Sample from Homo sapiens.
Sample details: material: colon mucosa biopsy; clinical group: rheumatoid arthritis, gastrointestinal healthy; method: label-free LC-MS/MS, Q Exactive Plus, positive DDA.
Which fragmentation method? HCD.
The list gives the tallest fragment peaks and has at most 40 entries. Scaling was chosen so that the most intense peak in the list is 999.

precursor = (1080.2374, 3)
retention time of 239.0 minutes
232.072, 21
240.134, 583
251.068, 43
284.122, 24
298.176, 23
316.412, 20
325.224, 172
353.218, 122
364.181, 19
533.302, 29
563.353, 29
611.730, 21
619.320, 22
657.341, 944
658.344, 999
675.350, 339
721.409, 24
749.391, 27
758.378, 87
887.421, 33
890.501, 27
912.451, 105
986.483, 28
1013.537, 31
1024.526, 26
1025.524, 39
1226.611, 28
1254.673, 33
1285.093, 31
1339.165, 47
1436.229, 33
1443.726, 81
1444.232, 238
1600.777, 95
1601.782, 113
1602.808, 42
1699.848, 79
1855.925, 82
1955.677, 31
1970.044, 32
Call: PAALPLSNLYETLGVVGSTTTQLYTDRTEK (0.90)
Modified residues: none
Theoretical neutral mass: 3237.6769 Da
Explained intensity: 35%
Cleavages seen: 8 of 29
Source protein: Transforming growth factor-beta-induced protein ig-h3 (TGFBI, Q15582)
Species: Homo sapiens
Observed mass: 3237.690 Da
Annotated peaks: b3+ at 240.134, int(PLS) at 298.176, a4+ at 325.224, b4+ at 353.218, y4+ at 533.302, b6+ at 563.353, y8+ at 1025.524, y26++ at 1443.726, y26++ isotope at 1444.232, y14+ at 1600.777, y14+ isotope at 1601.782, y15+ at 1699.848, y17+ at 1855.925